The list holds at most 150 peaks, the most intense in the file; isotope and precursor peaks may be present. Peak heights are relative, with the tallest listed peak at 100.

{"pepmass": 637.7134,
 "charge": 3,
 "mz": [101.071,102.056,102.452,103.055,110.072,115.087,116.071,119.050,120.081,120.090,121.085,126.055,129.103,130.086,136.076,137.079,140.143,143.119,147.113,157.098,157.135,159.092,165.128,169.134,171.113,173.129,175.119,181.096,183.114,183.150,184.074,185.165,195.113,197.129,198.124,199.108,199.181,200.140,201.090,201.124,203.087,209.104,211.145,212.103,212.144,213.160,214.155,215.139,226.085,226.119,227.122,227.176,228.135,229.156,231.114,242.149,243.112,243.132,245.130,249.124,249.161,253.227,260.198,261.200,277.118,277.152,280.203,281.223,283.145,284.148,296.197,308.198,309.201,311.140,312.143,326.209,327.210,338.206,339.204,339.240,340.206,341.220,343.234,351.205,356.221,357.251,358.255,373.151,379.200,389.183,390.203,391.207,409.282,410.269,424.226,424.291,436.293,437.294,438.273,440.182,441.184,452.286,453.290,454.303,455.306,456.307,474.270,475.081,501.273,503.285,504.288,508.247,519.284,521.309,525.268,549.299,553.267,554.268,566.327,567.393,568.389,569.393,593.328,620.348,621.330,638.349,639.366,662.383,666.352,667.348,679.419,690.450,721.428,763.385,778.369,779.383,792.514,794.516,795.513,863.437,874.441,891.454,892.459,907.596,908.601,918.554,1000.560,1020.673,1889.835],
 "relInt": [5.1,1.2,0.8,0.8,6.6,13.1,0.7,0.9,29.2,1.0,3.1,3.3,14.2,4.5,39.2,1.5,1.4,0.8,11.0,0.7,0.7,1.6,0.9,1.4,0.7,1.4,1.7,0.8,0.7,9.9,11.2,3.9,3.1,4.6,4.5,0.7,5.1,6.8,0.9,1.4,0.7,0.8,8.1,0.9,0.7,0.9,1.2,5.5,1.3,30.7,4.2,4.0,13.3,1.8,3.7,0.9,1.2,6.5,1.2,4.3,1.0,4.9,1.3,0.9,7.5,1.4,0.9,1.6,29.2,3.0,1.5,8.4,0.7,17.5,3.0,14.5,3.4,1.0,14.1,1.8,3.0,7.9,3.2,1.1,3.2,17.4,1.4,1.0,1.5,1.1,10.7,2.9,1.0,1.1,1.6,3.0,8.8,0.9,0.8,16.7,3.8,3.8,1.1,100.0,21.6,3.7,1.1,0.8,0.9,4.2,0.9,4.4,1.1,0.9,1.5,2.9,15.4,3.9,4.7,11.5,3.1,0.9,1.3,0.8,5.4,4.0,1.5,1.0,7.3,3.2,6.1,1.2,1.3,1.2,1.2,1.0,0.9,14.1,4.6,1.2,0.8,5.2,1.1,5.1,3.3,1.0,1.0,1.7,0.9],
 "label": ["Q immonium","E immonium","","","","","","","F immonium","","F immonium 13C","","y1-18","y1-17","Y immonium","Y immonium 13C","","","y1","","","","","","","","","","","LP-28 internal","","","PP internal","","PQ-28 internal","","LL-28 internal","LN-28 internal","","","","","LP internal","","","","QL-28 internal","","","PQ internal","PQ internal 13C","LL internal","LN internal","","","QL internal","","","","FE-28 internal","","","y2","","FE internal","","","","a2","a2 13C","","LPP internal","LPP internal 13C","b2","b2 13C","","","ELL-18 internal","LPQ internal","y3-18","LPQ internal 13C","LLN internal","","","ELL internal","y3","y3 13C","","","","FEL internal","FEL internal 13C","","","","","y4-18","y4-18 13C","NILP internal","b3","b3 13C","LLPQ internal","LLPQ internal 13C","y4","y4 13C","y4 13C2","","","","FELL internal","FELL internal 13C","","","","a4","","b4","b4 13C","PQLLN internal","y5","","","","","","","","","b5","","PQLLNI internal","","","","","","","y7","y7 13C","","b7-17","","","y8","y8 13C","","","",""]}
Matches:
#1 YFELLPQLLNILPPIK (99%)
PTMs: none; Precursor error: -5.1 ppm; Share of listed intensity explained: 76%; Protein: Importin subunit beta-3 (NCU02357, Q7S4W9); Neutral mass: 1910.118 Da; Order not fixed by the main ion series: Y1-F2, P6-L8, N10-I11

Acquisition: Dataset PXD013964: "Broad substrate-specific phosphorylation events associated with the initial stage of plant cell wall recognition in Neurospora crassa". Source species: Neurospora crassa. Sample details: strain: FGSC 2489; genotype: wild type; medium: Vogel's salts, pre-grown on 2% sucrose; treatment: cellobiose; dose: 0.5%; time: 2 minute. Peptides were generated by digestion with trypsin. Acquisition instrument: Q Exactive.